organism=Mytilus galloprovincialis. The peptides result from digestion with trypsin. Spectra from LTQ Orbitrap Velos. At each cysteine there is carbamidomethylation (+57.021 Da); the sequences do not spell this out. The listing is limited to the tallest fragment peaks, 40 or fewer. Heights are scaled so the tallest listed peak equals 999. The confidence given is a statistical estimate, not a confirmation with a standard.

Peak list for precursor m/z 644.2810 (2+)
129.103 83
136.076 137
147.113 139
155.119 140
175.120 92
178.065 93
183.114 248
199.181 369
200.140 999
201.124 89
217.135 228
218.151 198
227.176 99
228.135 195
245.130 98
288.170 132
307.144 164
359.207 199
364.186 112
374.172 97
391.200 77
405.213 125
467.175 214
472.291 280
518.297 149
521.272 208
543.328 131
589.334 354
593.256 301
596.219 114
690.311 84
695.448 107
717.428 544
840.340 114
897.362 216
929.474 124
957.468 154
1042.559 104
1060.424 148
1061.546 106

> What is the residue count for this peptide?
10 residues in total.

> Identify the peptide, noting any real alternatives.
NLYGPFECCK
Est. probability: 99%
Alternatives: none

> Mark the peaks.
200.140: a2, 897.362: y7, 467.175: y3, 228.135: b2, 307.144: y2, 1060.424: y8, 147.113: y1, 136.076: Y immonium, 840.340: y6, 596.219: y4, 374.172: b3-NH3, 129.103: y1-H2O, 391.200: b3

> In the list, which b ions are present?
b2 and b3.

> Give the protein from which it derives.
Pyruvate carboxylase (MGAL_10B041924, A0A8B6G4G5), residues 409 to 418.

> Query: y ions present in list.
y1, y2, y3, y4, y6, y7 and y8.